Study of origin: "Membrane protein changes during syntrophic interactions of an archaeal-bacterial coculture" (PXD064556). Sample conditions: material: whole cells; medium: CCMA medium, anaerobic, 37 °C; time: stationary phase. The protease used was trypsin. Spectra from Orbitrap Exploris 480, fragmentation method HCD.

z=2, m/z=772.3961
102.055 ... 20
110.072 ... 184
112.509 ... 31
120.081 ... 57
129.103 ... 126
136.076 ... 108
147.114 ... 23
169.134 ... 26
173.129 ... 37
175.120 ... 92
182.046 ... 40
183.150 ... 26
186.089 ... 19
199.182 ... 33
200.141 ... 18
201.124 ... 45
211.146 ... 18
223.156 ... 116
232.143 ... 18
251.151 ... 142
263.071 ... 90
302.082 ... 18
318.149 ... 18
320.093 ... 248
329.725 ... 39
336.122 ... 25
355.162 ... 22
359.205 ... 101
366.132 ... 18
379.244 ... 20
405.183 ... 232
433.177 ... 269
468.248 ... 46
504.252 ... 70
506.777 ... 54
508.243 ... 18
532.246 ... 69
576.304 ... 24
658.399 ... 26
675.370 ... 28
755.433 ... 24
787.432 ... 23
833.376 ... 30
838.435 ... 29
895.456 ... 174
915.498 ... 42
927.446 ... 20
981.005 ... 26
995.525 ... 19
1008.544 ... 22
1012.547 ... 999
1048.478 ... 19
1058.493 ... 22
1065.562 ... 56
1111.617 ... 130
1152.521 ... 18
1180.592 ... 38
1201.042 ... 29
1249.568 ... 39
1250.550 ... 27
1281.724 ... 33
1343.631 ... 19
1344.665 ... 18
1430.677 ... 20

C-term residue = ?
Arginine [R].

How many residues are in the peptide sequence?
15 residues in total.

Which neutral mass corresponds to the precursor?
Applying (m/z − 1.00728) × 2 yields 1542.778 Da.

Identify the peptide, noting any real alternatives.
DM[Oxidation]GLVPGAEVEVVGR
Conf.: very high, 99%
Also possible: none close

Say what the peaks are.
y1 = 175.120, y2 = 232.143, y7 = 787.432, y9 = 915.498, y10 = 1012.547, y10^2+ = 506.777, y11 = 1111.617, y13 = 1281.724, b2 = 263.071, b3 = 320.093, b4 = 433.177, b5 = 532.246, y10-NH3 = 995.525, b3-H2O = 302.082, b5-CH4SO = 468.248, a4 = 405.183, a5 = 504.252, int(M[Oxidation]GL) = 318.149, int(PGAE) = 355.162, immonium E = 102.055

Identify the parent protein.
Ferrous iron transport protein A, putative (DVU_2572, Q728N1, Nitratidesulfovibrio vulgaris), residues 33 to 47.

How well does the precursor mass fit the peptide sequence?
Computed m/z 772.3929, giving +4.2 ppm error.

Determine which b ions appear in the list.
b2, b3, b4 and b5.